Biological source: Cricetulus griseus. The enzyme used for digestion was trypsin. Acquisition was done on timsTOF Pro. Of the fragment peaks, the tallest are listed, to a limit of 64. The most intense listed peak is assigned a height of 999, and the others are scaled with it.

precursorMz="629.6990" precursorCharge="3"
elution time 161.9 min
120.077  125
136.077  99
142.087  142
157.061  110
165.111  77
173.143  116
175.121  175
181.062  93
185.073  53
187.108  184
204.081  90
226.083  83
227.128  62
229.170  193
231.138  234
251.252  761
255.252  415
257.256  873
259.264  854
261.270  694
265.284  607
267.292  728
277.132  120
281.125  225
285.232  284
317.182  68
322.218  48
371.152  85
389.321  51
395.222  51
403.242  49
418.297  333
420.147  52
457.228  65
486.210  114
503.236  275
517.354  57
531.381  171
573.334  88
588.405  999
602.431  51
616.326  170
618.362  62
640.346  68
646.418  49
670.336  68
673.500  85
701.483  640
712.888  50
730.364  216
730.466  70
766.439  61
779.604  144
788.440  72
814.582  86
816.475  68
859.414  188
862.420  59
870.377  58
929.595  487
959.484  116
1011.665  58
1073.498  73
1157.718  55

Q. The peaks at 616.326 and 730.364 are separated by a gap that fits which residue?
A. The match is asparagine (N): gap 114.038, residue mass 114.043.

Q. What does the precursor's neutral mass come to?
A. Subtract 1.00728 from the m/z and multiply the result by 3: 1886.075 Da.

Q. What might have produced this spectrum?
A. [+304.2071]-LLGILDVENIPC[+57.0215]AR
Match probability: 90%

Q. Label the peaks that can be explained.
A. 175.121 = y1 +R | 503.236 = y4 +PC[+57.0215]A | 616.326 = y5 +I | 730.364 = y6 +N | 859.414 = y7 +E | 1073.498 = y9 +DV | 418.297 = b1 +[+304.2071]-L | 531.381 = b2 +L | 588.405 = b3 +G | 701.483 = b4 +I | 814.582 = b5 +L | 929.595 = b6 +D | 1157.718 = b8 +VE | 486.210 = y4-17 | 670.336 = y12-17(2+) | 457.228 = internal LDVE

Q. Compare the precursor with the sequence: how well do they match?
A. The computed m/z is 629.6946; the error is therefore +7.0 ppm.

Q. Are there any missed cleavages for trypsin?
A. None were missed.